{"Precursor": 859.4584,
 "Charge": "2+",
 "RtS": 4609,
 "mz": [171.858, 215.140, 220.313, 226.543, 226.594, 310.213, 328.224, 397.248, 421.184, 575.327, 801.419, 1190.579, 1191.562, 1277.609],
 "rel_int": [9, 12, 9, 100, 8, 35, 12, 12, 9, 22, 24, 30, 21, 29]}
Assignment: LTIISPEYPEPMISK [90%]
PTMs: none
Elemental formula: C79H128N16O24S
Error: +0.8 ppm
Bonds covered: 6 of 14
Protein: Elongation factor G (SAMN02745226_00200, A0A1M7RV98)
Location: 380-394
Protein's organism: Fervidobacterium gondwanense
Marked peaks: 575.327 (y5); 801.419 (y7); 1190.579 (y10); 1277.609 (y11); 215.140 (b2); 328.224 (b3); 310.213 (b3-H2O)

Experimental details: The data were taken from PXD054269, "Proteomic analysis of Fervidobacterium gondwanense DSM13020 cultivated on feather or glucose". Organism of origin: Fervidobacterium gondwanense DSM 13020. Sample conditions: strain: DSM 13020; genome: CP126501. Digestion enzyme: trypsin. Instrument = Orbitrap Exploris 480.